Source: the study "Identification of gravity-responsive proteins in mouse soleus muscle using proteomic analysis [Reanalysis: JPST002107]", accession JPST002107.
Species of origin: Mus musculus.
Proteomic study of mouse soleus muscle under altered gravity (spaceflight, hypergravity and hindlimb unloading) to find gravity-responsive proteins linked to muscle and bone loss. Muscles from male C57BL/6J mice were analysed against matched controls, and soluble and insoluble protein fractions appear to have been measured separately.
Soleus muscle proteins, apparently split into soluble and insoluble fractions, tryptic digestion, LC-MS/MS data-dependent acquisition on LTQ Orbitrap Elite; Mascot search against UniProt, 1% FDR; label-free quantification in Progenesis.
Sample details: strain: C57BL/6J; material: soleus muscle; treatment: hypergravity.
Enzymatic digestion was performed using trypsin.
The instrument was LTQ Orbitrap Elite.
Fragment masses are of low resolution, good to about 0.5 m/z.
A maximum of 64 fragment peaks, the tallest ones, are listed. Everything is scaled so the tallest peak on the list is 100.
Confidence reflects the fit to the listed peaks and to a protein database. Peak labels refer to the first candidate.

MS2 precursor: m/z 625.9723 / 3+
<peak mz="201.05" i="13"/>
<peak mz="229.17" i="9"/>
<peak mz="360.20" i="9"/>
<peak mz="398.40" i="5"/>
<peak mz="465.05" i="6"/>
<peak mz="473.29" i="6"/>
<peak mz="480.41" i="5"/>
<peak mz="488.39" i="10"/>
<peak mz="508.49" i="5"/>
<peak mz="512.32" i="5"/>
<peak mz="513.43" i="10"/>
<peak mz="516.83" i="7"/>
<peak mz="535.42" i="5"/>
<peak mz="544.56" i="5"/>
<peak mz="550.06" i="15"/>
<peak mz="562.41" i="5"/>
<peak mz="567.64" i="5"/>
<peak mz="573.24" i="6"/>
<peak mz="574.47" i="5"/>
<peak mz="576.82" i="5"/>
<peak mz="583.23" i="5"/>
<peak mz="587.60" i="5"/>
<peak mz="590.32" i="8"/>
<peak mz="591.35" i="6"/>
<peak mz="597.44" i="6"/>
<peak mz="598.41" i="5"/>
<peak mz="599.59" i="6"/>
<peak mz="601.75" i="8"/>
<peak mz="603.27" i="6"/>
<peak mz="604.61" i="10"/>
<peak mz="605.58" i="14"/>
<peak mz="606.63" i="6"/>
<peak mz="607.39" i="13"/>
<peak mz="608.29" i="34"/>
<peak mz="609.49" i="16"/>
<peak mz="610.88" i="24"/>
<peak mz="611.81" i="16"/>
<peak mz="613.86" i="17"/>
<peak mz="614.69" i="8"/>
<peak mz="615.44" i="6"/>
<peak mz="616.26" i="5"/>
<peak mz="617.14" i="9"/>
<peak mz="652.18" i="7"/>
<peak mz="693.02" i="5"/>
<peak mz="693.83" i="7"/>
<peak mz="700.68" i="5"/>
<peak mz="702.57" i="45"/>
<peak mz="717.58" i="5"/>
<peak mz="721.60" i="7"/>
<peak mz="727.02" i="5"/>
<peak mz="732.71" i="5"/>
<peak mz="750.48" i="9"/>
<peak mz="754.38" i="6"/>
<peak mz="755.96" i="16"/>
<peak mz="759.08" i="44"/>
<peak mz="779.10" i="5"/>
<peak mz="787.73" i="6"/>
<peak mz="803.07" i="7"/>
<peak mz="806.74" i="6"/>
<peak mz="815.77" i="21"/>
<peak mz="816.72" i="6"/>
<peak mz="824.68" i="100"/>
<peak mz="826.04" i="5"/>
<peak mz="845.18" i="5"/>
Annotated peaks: 516.83 -> y9++; 702.57 -> y12++ +EEL; 759.08 -> y13++ +I; 824.68 -> y14++ +M; 550.06 -> y14+++; 229.17 -> b2 +DI; 360.20 -> b3 +M; 608.29 -> b10++; 201.05 -> a2
Likeliest peptide: DIMIEELSHFSN[+0.9840]RGAR
Match probability: 75%
Lower-ranked matches: DIMIEELSHFSNR[+0.9840]GAR (confidence 20%)
Precursor neutral mass: 1874.895 Da